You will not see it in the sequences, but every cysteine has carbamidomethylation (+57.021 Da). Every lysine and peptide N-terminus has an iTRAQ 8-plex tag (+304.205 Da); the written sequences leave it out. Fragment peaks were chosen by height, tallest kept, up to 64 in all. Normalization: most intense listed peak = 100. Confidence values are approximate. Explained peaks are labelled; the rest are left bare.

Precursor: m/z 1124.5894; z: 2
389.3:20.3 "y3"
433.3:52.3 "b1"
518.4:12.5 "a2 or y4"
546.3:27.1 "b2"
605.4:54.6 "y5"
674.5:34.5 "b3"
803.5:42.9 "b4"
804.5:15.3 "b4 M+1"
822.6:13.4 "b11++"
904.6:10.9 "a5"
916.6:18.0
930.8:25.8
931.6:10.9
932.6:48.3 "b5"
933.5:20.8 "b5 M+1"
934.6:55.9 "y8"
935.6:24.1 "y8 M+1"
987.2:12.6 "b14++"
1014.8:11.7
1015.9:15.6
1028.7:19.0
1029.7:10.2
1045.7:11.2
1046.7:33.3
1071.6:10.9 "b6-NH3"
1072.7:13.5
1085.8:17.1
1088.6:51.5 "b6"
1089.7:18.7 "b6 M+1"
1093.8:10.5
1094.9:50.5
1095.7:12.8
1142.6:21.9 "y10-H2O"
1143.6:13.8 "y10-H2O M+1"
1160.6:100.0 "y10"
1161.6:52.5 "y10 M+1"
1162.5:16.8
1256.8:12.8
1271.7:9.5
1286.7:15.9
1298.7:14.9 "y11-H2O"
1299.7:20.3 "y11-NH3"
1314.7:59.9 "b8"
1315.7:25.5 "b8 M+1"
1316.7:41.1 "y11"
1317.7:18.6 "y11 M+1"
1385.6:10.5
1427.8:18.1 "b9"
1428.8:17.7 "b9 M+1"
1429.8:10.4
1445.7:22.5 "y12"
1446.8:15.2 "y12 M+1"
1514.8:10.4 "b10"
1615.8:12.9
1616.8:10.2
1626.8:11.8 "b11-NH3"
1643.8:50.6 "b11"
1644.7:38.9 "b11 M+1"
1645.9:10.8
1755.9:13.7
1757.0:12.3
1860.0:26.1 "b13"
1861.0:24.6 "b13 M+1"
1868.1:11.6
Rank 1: QLQEERPELSESELTR, probability 99%
Modified residues: only the fixed ones
Bond coverage: 12 of 15
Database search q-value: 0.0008
From protein: Nucleolar transcription factor 1 (Ubtf, P25977)
Protein positions: 424-439
Stretches of unproven order: P7-E8, S12-E13, T15-R16

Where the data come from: Organism: Rattus rattus. Sample details: material: INS-1E insulinoma cells; strain: INS-1E. Proteins were subjected to digestion with trypsin. Spectra were recorded on LTQ Orbitrap Velos using CID fragmentation. Low-resolution MS/MS; allow 0.5 m/z on fragment masses.